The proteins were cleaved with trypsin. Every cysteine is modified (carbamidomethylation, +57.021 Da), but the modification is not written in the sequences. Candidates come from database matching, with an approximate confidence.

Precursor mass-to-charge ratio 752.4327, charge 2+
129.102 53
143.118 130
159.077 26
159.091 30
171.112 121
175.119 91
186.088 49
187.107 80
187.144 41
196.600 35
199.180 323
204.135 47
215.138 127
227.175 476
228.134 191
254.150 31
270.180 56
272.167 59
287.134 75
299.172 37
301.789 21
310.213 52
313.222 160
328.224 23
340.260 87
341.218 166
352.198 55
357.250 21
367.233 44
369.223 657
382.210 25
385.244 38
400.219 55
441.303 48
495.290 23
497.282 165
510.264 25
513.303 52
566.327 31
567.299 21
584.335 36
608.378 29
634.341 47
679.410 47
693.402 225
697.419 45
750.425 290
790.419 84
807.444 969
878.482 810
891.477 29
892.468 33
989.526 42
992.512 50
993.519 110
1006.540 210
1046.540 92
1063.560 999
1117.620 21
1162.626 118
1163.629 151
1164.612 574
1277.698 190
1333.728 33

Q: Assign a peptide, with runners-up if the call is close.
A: LLLTGQAGGPVQPPR
Estimated probability: 0.99

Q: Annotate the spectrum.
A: y1 at 175.119; y3 at 369.223; y4 at 497.282; y6 at 693.402; y7 at 750.425; y8 at 807.444; y9 at 878.482; y10 at 1006.540; y11 at 1063.560; y12 at 1164.612; y13 at 1277.698; b2 at 227.175; b3 at 340.260; b4 at 441.303; b7 at 697.419; y3-17 at 352.198; y8-17 at 790.419; y11-17 at 1046.540; b6-18 at 608.378; b7-18 at 679.410; a2 at 199.180; internal TG at 159.077; internal GQ at 186.088; internal LT-28 at 187.144; internal LT at 215.138; internal VQ at 228.134; internal GPV at 254.150; internal TGQ at 287.134; internal LLT-18 at 310.213; internal LLT at 328.224; internal GPVQ at 382.210; internal LLTG at 385.244; internal LTGQ at 400.219